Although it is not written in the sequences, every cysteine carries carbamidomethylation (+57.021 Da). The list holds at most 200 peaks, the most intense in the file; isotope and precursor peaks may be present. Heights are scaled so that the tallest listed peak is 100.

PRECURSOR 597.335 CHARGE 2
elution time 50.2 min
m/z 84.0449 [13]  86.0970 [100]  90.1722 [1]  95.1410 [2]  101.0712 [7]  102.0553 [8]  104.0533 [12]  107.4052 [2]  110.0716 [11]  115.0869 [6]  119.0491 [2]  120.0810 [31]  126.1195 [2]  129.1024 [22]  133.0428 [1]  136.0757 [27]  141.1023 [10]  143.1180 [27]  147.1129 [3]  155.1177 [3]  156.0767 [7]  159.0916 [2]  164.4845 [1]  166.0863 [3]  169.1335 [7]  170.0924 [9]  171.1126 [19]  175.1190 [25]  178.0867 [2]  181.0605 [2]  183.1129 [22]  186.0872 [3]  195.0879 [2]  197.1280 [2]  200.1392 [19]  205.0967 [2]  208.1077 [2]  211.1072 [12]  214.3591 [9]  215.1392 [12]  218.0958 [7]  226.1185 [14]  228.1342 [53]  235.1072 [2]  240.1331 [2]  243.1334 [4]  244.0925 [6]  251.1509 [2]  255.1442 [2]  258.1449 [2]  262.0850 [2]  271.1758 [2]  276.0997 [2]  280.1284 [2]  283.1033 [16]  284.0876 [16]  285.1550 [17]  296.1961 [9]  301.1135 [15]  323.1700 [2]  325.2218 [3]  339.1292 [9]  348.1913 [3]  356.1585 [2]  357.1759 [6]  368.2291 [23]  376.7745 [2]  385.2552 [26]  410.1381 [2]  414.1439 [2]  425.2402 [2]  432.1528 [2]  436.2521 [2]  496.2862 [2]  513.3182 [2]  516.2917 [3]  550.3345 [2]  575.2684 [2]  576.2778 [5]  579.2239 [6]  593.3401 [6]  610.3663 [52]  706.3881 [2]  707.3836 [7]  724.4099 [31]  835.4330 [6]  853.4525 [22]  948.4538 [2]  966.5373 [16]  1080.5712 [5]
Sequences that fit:
  INLENPQPIR (confidence 99%)
Elemental formula: C52H88N16O16
Share of listed intensity explained: 54%
Observed mass: 1192.655 Da
Termini: one end was not made by the enzyme
Residues whose order the peaks leave open: P8-I9
Assignments: [(84.0449, "imm. E-H2O"), (86.0970, "imm. L/I"), (101.0712, "imm. Q"), (102.0553, "imm. E"), (175.1190, "y1"), (200.1392, "a2"), (211.1072, "b2-NH3"), (215.1392, "internal LE-CO"), (226.1185, "internal PQ"), (228.1342, "b2"), (243.1334, "internal LE"), (244.0925, "internal EN"), (271.1758, "y2-NH3"), (323.1700, "internal PQP"), (357.1759, "internal NLE"), (368.2291, "y3-NH3"), (385.2552, "y3"), (436.2521, "internal PQPI"), (496.2862, "y4-NH3"), (513.3182, "y4"), (593.3401, "y5-NH3"), (610.3663, "y5"), (707.3836, "y6-NH3"), (724.4099, "y6"), (853.4525, "y7"), (966.5373, "y8"), (1080.5712, "y9")]

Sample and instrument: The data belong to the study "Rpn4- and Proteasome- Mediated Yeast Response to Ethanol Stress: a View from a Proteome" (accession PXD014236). Organism of origin: Saccharomyces cerevisiae. Sample conditions: medium: YPD. The digesting enzyme was trypsin. The experiment used Q Exactive HF as its mass spectrometer.